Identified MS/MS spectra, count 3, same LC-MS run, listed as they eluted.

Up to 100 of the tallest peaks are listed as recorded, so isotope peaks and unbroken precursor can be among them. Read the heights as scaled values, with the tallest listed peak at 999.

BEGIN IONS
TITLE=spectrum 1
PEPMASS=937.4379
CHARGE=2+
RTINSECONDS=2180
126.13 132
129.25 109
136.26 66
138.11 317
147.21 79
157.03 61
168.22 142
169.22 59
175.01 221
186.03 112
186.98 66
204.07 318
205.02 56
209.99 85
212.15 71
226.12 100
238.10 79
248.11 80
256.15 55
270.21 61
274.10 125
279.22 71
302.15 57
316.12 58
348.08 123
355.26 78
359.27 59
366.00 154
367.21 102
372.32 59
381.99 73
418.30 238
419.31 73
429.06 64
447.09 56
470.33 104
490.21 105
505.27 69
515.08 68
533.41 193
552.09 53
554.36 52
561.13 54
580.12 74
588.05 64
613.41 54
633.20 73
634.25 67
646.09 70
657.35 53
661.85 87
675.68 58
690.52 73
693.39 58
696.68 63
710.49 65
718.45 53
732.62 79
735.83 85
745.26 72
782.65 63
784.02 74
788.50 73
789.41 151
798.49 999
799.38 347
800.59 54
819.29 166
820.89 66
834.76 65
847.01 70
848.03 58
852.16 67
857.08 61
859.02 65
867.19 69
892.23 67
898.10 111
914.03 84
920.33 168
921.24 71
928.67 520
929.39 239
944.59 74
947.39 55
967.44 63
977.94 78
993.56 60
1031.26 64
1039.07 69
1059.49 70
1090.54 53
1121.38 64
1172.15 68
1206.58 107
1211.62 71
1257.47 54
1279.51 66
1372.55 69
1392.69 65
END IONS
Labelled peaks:
mz,ion
175.01,y1
418.30,y3
533.41,y4
661.85,y12++
279.22,b2
366.00,b3
798.49,b7
944.59,y9-H2O
1059.49,y10-NH3
1206.58,y11-NH3
1392.69,y13-NH3
789.41,y15-H2O++
348.08,b3-H2O
447.09,b4-H2O
633.20,b6-H2O
928.67,prec-H2O++
929.39,prec-NH3++
419.31,y3 isotope
799.38,b7 isotope
Peptide call: YDSVSVFNGAVSDDSRR - 0.99
Intensity explained: 37%; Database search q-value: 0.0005; From protein: Procollagen C-endopeptidase enhancer 1 (PCOLCE, Q15113)

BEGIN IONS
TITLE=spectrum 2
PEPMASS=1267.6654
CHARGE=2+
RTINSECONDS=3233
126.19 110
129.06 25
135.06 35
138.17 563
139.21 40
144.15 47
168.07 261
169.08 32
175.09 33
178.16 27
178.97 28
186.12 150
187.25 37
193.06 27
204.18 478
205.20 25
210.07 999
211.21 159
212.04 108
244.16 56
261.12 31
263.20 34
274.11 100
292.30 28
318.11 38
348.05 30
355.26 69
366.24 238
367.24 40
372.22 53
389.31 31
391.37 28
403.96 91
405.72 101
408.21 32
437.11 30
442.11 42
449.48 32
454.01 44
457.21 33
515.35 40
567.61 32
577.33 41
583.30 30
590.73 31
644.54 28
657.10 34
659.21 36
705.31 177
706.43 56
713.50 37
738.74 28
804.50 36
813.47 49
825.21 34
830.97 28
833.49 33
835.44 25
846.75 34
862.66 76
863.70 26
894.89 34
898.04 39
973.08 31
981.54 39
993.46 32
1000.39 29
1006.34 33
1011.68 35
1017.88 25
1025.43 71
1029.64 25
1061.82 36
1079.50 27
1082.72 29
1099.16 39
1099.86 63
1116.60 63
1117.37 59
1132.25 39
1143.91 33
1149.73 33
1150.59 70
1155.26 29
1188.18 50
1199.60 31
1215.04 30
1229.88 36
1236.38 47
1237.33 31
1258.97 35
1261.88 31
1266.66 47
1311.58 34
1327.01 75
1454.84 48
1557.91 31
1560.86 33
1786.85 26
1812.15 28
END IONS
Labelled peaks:
mz,ion
705.31,y6
1029.64,y10
1116.60,y11
1229.88,y12
1454.84,y15
981.54,b10
129.06,y1-H2O
318.11,b3-H2O
706.43,y6 isotope
Peptide call: SFTLASSETGVGAPISGPGIPGRFTK - 0.90
Intensity explained: 7%; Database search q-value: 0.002; From protein: Chitinase-3-like protein 1 (CHI3L1, P36222)

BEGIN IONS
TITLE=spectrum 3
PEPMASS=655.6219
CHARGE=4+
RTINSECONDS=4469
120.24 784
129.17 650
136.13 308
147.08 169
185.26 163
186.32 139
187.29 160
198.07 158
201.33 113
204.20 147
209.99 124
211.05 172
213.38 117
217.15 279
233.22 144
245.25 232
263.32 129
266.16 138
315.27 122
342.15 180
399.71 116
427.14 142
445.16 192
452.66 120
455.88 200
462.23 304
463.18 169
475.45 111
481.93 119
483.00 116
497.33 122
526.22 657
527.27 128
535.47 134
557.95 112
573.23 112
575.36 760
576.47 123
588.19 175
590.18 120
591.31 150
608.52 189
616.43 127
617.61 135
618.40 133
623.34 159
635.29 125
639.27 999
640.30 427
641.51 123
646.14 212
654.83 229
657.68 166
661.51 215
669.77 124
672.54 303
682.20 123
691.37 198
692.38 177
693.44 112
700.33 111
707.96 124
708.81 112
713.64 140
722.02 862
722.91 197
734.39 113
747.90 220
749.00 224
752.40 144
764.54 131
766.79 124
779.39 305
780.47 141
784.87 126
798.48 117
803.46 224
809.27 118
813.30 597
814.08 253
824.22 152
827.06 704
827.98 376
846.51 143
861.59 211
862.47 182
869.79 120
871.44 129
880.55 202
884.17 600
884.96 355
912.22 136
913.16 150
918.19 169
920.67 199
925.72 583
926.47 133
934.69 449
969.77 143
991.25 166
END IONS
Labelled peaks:
mz,ion
526.22,y4
639.27,y5
752.40,y6
342.15,b3
798.48,b7
672.54,b11++
722.02,b12++
827.06,b14++
884.17,b15++
934.69,b16++
991.25,b17++
925.72,b16-H2O++
120.24,imm(F)
527.27,y4 isotope
640.30,y5 isotope
Peptide call: ANRPFLVFIREVPLNTIIFM[Oxidation]GR - 0.99
Intensity explained: 31%; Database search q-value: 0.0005; From protein: Antithrombin-III (SERPINC1, P01008)

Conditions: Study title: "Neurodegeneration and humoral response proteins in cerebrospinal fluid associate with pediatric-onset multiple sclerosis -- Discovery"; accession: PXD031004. The sample material stems from Homo sapiens. Digestion protease: trypsin. The mass spectrometer used for acquisition was Orbitrap Fusion. Fragments were measured at unit resolution, so match them within 0.5 m/z.